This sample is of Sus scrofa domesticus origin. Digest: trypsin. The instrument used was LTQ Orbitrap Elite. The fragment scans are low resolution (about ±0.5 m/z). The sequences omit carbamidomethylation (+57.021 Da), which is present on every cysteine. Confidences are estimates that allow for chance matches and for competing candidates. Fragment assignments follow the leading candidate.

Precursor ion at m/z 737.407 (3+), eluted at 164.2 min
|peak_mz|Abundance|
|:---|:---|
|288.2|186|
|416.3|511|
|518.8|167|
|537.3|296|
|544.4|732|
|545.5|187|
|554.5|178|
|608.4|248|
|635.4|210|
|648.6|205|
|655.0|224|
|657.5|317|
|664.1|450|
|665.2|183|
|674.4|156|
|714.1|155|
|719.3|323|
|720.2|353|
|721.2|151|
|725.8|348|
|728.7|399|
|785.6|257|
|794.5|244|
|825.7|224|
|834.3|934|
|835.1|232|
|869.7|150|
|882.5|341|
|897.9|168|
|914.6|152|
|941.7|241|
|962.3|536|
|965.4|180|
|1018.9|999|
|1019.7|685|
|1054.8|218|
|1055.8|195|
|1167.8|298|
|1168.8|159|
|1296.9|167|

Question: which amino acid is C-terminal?
Arginine, R.

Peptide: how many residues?
A total of 19 residues.

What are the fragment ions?
288.2 (y2+ +IR), 416.3 (y3+ +Q), 544.4 (y4+ +Q), 657.5 (y5+ +L), 914.6 (y7+ +EQ), 554.5 (b5+), 882.5 (b8+ +SQI), 1054.8 (b10+ +TA), 1167.8 (b11+ +L), 1296.9 (b12+ +E), 834.3 (b15++ +EQL), 962.3 (b17++ +QQ), 1018.9 (b18++ +I), 537.3 (b5-NH3+), 518.8 (b10-H2O++), 785.6 (y6+ or y13++), 545.5 (y4+ iso1), 1168.8 (b11+ iso1)

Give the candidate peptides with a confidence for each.
LAQIQSQITALEEQLQQIR, high, 99%

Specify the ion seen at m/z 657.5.
The peak at m/z 657.5 is the ion y5+, which here means the last 5 residues (LQQIR), charge 1+.